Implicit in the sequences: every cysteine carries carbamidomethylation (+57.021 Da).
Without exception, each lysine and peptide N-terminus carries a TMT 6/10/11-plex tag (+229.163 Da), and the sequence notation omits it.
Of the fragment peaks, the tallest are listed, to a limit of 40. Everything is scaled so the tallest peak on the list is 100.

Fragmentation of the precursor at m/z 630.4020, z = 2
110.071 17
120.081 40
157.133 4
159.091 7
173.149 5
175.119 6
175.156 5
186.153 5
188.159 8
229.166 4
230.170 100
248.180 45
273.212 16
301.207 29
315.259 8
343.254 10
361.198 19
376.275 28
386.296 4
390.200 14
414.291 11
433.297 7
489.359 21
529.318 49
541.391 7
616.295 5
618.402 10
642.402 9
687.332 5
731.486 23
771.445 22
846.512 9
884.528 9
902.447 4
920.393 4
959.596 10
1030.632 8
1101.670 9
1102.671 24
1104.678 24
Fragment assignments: y1 (376.275) | y2 (489.359) | y3 (618.402) | y4 (731.486) | y5 (846.512) | y6 (959.596) | b1 (301.207) | b2 (414.291) | b3 (529.318) | b4 (642.402) | b5 (771.445) | b6 (884.528) | a1 (273.212) | a2 (386.296) | tag ion (230.170)
Candidate: ALDLELK
Posterior probability: 99%
Alternatives: none
Modifications: only the fixed ones | Theoretical neutral mass: 1258.7902 Da | Precursor error: -0.6 ppm | Matched intensity: 54% | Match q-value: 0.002 | Protein: Annexin (ANXA1, A0A669D2R2) | Position in protein: 266-272 | Neutral mass: 1258.789 Da | Stretches of unproven order: none

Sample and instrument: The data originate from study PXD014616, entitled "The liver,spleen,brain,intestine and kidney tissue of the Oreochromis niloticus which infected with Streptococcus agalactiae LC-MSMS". Species of origin: Oreochromis niloticus niloticus. Conditions of this sample: fraction: 10. Enzyme used for proteolysis: trypsin. Note that the data were acquired on Q Exactive with HCD fragmentation.